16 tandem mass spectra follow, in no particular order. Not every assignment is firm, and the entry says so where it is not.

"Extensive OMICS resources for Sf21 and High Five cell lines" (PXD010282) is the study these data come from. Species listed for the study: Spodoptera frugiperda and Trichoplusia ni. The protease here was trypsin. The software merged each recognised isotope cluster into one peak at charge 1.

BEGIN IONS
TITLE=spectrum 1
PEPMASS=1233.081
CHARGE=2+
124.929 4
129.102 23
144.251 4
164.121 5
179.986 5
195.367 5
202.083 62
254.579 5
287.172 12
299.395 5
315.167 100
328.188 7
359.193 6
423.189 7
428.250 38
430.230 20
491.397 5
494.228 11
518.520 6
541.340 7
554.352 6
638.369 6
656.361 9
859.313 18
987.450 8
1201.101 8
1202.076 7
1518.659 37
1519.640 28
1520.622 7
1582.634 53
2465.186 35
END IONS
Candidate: SNIILDVKPWDDETDMVAM(+15.99)EK
P(correct): 90%
Peak assignments: y1-18 (129.102) | b2 (202.083) | a3 (287.172) | b3 (315.167) | int. LDV (328.188) | y3-64 (359.193) | y3 (423.189) | b4 (428.250) | y4-64 (430.230) | y4 (494.228) | b5 (541.340) | b6 (656.361) | y13 (1582.634)

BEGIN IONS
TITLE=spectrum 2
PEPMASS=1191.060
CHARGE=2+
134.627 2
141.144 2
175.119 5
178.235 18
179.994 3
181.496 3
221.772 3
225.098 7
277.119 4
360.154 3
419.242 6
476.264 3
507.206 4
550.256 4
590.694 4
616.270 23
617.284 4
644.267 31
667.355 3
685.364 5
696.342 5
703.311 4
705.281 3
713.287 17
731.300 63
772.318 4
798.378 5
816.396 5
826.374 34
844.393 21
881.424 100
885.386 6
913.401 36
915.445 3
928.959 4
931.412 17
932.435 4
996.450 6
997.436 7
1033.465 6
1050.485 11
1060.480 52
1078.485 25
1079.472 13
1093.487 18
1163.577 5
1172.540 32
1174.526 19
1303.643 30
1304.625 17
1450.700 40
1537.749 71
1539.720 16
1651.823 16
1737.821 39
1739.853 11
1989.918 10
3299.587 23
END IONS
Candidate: FETEHSISFIPPDGEFELMR
P(correct): 99%
Peak assignments: y1 (175.119) | int. HS (225.098) | b2 (277.119) | b3-18 (360.154) | y3 (419.242) | b4 (507.206) | a5 (616.270) | b5 (644.267) | b6-18 (713.287) | b6 (731.300) | b7-18 (826.374) | b7 (844.393) | y7 (881.424) | b8-18 (913.401) | y16-18(2+) (928.959) | b8 (931.412) | y8 (996.450) | a9 (1050.485) | b9-18 (1060.480) | b9 (1078.485) | y9 (1093.487) | y10-18 (1172.540) | y11 (1303.643) | y12 (1450.700) | y13 (1537.749) | b14-18 (1539.720) | y15 (1737.821)

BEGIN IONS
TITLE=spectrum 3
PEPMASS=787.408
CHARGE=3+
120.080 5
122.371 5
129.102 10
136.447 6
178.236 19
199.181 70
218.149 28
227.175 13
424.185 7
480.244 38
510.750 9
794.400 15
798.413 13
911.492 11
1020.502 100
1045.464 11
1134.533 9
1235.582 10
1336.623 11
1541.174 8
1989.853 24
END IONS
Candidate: LIGDAAKNQLTTNPENTVFDAK
P(correct): 90%
Peak assignments: imm F (120.080) | y1-18 (129.102) | a2 (199.181) | y2 (218.149) | b2 (227.175) | y4 (480.244) | y9(2+) (510.750) | y7 (794.400) | b9 (911.492) | y9 (1020.502) | y10 (1134.533) | y11 (1235.582) | y12 (1336.623)

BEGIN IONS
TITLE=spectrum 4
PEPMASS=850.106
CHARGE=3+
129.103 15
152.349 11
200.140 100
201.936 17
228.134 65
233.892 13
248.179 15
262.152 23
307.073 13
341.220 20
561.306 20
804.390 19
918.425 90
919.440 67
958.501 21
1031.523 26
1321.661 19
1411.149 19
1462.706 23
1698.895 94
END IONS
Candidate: NLIEQVFNKAASTTLNQDEAVSR
P(correct): 90%
Peak assignments: a2 (200.140) | b2 (228.134) | y2 (262.152) | b3 (341.220) | y5 (561.306) | y7 (804.390) | y8 (918.425) | b8 (958.501) | y9 (1031.523) | y14 (1462.706)

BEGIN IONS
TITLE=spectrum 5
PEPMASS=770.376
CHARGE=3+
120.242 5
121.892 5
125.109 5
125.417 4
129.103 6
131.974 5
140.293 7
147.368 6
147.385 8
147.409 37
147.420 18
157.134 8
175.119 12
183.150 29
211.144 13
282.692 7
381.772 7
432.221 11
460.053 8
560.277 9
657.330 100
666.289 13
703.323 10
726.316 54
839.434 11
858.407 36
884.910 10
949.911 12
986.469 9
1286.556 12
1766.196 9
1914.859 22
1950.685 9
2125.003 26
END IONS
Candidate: IAPLEQDKQGENQSNPQQER
P(correct): 90%
Peak assignments: a2 (157.134) | y1 (175.119) | int. PL-28 (183.150) | int. PL (211.144) | y3 (432.221) | y4 (560.277) | y5 (657.330) | y7 (858.407) | y15-17(2+) (884.910) | y8 (986.469) | y11 (1286.556) | y16 (1914.859) | y18 (2125.003)

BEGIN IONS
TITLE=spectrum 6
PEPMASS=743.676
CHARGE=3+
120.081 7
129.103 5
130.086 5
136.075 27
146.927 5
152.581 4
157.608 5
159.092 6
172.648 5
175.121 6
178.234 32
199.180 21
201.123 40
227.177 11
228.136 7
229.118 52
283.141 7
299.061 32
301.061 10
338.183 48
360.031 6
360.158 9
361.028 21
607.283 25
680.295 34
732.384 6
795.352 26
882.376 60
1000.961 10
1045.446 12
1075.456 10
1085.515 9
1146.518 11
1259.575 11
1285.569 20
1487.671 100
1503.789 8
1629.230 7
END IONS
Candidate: VEMITGHIGM(+15.99)VYSGMGPDYR
P(correct): 85%
Peak assignments: imm Y (136.075) | y1 (175.121) | a2 (201.123) | b2 (229.118) | y2 (338.183) | b3 (360.158) | y5 (607.283) | y7 (795.352) | y8 (882.376) | y18(2+) (1000.961) | y9 (1045.446) | b10 (1085.515)

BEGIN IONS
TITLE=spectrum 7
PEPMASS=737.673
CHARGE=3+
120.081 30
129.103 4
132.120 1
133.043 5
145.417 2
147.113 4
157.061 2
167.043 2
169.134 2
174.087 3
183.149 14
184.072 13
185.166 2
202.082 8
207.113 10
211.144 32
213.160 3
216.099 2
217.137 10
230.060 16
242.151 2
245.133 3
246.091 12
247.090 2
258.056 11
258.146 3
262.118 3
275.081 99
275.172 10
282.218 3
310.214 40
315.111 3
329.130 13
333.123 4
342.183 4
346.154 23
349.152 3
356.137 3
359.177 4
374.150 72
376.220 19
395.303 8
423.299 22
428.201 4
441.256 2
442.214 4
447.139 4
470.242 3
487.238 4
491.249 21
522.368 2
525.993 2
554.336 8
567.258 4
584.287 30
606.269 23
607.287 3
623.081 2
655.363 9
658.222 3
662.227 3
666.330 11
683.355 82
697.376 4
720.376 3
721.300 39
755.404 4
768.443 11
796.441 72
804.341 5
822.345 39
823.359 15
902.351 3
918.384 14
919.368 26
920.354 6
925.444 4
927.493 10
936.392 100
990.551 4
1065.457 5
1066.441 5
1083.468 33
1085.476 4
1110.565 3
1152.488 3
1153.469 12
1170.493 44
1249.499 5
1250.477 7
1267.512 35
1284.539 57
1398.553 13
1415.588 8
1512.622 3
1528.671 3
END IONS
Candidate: C(+57.02)NVPLVLMNSFNTDDDTQK
P(correct): 99%
Peak assignments: imm F (120.081) | y1-18 (129.103) | a1 (133.043) | y1 (147.113) | int. NS-28 (174.087) | int. PL-28 (183.149) | int. NS-18 (184.072) | int. LV-28 (185.166) | int. NS (202.082) | int. PL (211.144) | int. LV (213.160) | int. NT (216.099) | int. LM-28 (217.137) | int. LM (245.133) | int. MN (246.091) | a2 (247.090) | b2-17 (258.056) | y2-17 (258.146) | int. FN (262.118) | b2 (275.081) | y2 (275.172) | int. VPL (310.214) | int. MNS-18 (315.111) | int. MNS (333.123) | a3 (346.154) | int. NSF (349.152) | b3-18 (356.137) | int. LMN (359.177) | b3 (374.150) | y3 (376.220) | int. PLVL (423.299) | int. TDDD (447.139) | y4 (491.249) | int. PLVLM (554.336) | b5-17 (567.258) | b5 (584.287) | y5 (606.269) | a6 (655.363) | b6-17 (666.330) | b6 (683.355) | y6 (721.300) | a7 (768.443) | b7 (796.441) | y7-18 (804.341) | y7 (822.345) | y8-18 (918.384) | y8-17 (919.368) | b8 (927.493) | y8 (936.392) | y9-18 (1065.457) | y9-17 (1066.441) | y9 (1083.468) | y10-18 (1152.488) | y10-17 (1153.469) | y10 (1170.493) | y11-17 (1267.512) | y11 (1284.539) | y12-17 (1398.553) | y12 (1415.588) | y13 (1528.671)

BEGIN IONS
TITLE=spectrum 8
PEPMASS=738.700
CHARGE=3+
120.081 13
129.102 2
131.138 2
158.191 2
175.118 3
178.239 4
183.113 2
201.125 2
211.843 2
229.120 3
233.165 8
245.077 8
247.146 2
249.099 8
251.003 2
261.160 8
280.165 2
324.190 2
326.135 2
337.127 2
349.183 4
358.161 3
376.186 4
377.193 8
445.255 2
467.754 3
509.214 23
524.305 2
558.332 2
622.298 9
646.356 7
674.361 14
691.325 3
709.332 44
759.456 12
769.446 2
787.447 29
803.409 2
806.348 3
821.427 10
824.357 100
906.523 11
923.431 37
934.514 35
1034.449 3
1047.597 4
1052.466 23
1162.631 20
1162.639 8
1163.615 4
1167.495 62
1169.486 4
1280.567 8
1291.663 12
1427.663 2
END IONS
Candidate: (-17.03)-QHKPSIIFIDEVDSLC(+57.02)SSR
P(correct): 99%
Peak assignments: imm F (120.081) | y1 (175.118) | int. SI-18 (183.113) | int. SI (201.125) | int. ID (229.120) | int. IF-28 (233.165) | int. DE (245.077) | b2 (249.099) | int. IF (261.160) | y3 (349.183) | int. IDE (358.161) | int. FID (376.186) | b3 (377.193) | b8(2+) (467.754) | y4 (509.214) | b9(2+) (524.305) | int. PSIIF (558.332) | y5 (622.298) | b6 (674.361) | y6-18 (691.325) | y6 (709.332) | a7 (759.456) | b7-18 (769.446) | b7 (787.447) | y7-18 (806.348) | y7 (824.357) | a8 (906.523) | y8 (923.431) | b8 (934.514) | y9-18 (1034.449) | b9 (1047.597) | y9 (1052.466) | b10 (1162.631) | y10 (1167.495) | y11 (1280.567) | b11 (1291.663) | y12 (1427.663)

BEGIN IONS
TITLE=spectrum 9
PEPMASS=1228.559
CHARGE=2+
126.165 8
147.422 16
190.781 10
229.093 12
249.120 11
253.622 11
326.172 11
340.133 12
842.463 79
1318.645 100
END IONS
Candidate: GGNYC(+57.02)VLQMDPSYEPDLLEQK
P(correct): 60%
Peak assignments: b3 (229.093) | int. PDL (326.172) | y7 (842.463) | y11 (1318.645)

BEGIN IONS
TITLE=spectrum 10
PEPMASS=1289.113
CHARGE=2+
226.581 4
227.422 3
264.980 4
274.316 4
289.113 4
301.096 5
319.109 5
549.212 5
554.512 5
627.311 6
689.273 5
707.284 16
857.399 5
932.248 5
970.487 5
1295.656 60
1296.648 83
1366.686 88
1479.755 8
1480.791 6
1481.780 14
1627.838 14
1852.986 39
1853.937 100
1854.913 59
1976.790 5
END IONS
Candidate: TGTFC(+57.02)GTPEFLAPEVLTETSYTR
P(correct): 90%
Peak assignments: int. C(+57.02)GT-18 (301.096) | int. C(+57.02)GT (319.109) | b5-18 (549.212) | y5 (627.311) | b7-18 (707.284) | y7 (857.399) | y8 (970.487) | y11 (1295.656) | y12 (1366.686) | y13 (1479.755)

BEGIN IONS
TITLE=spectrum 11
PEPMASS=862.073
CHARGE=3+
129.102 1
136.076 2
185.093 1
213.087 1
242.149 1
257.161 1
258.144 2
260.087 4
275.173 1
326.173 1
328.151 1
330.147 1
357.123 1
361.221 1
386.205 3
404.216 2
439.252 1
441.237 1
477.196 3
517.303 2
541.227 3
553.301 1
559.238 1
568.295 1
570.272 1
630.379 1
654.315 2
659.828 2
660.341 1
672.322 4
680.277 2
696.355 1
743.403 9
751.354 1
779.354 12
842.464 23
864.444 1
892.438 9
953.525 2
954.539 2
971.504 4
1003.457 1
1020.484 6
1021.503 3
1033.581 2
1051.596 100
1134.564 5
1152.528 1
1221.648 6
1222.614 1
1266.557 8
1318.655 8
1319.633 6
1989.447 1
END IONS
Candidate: KGGNYC(+57.02)VLQMDPSYEPDLLEQK
P(correct): 99%
Peak assignments: y1-18 (129.102) | imm Y (136.076) | y2-18 (257.161) | y2-17 (258.144) | y2 (275.173) | int. PDL (326.173) | y3-18 (386.205) | y3 (404.216) | int. PSYE (477.196) | y4 (517.303) | int. PDLLE (568.295) | y5 (630.379) | y11(2+) (659.828) | b6 (680.277) | int. PDLLEQ (696.355) | a7 (751.354) | b7 (779.354) | y7 (842.464) | a8 (864.444) | b8 (892.438) | y8 (971.504) | b9-17 (1003.457) | b9 (1020.484) | y9 (1134.564) | b11 (1266.557) | y11 (1318.655)

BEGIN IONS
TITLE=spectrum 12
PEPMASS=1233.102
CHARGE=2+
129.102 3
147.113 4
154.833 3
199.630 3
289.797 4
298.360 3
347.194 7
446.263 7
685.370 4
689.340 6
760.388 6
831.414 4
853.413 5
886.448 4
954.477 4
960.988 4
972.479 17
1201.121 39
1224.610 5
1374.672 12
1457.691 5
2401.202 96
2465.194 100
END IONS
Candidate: VKADRDEASPYAAM(+15.99)LAAQDVAEK
P(correct): 90%
Peak assignments: y1-18 (129.102) | y1 (147.113) | y3 (347.194) | y4 (446.263) | b6 (685.370) | y7 (760.388) | y8 (831.414) | b16(2+) (853.413) | b9-18 (954.477) | b9 (972.479) | b13 (1374.672) | prec (2465.194)

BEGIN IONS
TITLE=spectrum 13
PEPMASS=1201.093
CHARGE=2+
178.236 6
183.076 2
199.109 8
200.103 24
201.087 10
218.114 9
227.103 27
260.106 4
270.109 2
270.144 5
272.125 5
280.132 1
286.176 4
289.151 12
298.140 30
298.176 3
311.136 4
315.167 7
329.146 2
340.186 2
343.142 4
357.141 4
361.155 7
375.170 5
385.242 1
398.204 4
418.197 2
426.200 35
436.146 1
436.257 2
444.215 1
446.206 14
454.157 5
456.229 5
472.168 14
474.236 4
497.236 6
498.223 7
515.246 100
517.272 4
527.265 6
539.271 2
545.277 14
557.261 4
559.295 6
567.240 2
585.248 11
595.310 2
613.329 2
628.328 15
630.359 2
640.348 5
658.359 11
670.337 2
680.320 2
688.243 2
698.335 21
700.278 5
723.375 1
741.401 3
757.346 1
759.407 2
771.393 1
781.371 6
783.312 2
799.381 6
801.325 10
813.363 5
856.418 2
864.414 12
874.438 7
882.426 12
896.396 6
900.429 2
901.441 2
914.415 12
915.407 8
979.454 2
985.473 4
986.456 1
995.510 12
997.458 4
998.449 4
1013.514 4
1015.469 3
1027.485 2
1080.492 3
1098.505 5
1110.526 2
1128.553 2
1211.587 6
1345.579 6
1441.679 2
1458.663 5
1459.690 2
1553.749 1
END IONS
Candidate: VC(+57.02)TLAITDPGDSDIITTLPEAQA
P(correct): 99%
Peak assignments: y2-18 (200.103) | y2-17 (201.087) | y2 (218.114) | b2 (260.106) | int. DPG (270.109) | y3-17 (272.125) | int. TLA (286.176) | y3 (289.151) | int. PEA (298.140) | int. EAQ-18 (311.136) | int. EAQ (329.146) | int. LPE (340.186) | b3-18 (343.142) | int. PGDS (357.141) | b3 (361.155) | int. C(+57.02)TL (375.170) | y4 (418.197) | int. PEAQ (426.200) | int. C(+57.02)TLA (446.206) | b4-18 (456.229) | int. PGDSD (472.168) | b4 (474.236) | y5-18 (497.236) | y5-17 (498.223) | y5 (515.246) | b5-18 (527.265) | b5 (545.277) | int. PGDSDI (585.248) | y6 (628.328) | b6-18 (640.348) | b6 (658.359) | b7-18 (741.401) | b7 (759.407) | b8-18 (856.418) | b8 (874.438) | b13 (1345.579) | b14 (1458.663) | b15-18 (1553.749)

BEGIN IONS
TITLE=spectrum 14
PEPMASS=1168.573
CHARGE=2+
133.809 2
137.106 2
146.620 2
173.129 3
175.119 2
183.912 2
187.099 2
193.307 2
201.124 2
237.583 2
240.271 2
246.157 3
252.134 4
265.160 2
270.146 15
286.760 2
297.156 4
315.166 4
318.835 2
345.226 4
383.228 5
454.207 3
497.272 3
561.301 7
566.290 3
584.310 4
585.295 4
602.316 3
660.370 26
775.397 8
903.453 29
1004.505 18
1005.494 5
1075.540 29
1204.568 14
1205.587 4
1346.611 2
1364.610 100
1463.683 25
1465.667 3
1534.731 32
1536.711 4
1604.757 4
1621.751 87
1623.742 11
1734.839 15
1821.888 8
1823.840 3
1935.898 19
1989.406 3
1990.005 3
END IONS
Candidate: ISSINSLSAVC(+57.02)EATGADVSEVAR
P(correct): 99%
Peak assignments: a2 (173.129) | y1 (175.119) | b2 (201.124) | y2 (246.157) | b3-18 (270.146) | int. SIN-18 (297.156) | int. SIN (315.166) | y3 (345.226) | b4-18 (383.228) | b5-18 (497.272) | y5 (561.301) | b6-18 (584.310) | b6-17 (585.295) | b6 (602.316) | y6 (660.370) | y7 (775.397) | y9 (903.453) | y10 (1004.505) | y11 (1075.540) | y13-18 (1346.611) | y13 (1364.610) | y14 (1463.683) | y15 (1534.731) | y16 (1621.751) | y17 (1734.839) | y19 (1935.898)

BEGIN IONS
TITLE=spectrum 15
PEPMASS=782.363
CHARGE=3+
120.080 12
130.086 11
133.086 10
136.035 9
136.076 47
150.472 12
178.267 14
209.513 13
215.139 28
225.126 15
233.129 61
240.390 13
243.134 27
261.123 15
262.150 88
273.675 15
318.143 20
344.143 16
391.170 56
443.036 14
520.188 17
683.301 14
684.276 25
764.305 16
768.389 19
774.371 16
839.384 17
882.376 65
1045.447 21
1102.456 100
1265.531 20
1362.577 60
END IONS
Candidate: ELVDLDLGGAPYGYTPFC(+57.02)DSR
P(correct): 90%
Peak assignments: imm F (120.080) | imm Y (136.076) | a2 (215.139) | b2-18 (225.126) | int. PY-28 (233.129) | b2 (243.134) | int. PY (261.123) | y2 (262.150) | int. PYG (318.143) | int. DLD (344.143) | y6(2+) (391.170) | y4-17 (520.188) | y5 (684.276) | y6-17 (764.305) | y7 (882.376) | y8 (1045.447) | y9 (1102.456) | y10 (1265.531) | y11 (1362.577)

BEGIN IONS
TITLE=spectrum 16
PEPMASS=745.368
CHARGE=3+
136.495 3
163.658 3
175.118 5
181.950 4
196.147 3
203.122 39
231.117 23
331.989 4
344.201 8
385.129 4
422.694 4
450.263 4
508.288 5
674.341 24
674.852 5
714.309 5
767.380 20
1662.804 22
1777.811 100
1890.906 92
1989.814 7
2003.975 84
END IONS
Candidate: MVILDEADSMTEGAQQALRR
P(correct): 90%
Peak assignments: y1 (175.118) | a2 (203.122) | b2 (231.117) | b3 (344.201) | y8(2+) (450.263) | y12(2+) (674.341) | y14(2+) (767.380) | y15 (1662.804) | y16 (1777.811) | y17 (1890.906) | y18 (2003.975)